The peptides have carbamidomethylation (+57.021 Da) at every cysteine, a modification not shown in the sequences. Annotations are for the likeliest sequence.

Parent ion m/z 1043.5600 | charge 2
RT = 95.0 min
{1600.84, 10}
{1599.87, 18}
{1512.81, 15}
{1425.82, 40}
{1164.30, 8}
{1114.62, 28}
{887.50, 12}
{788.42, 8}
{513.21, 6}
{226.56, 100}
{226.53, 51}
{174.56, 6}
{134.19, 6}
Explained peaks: 788.42 [y7], 887.50 [y8], 1114.62 [y11], 1425.82 [y14], 1512.81 [y15], 1599.87 [y16]
Peptide: IGGTSASSPTIGGIVSLINDAR (probable)
Modifications: none | Calculated monoisotopic mass: 2085.1066 Da | Precursor error: -0.6 ppm | Backbone bonds with an ion: 6 of 21 | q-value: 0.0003 | Neutral mass: 2085.105 Da | Residues whose order the peaks leave open: I1-A6, P9-I11, G12-I14, S16-R22

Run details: Species: Fomitopsis pinicola. For digestion, trypsin was used. The mass spectrometer used for acquisition was Orbitrap Exploris 480.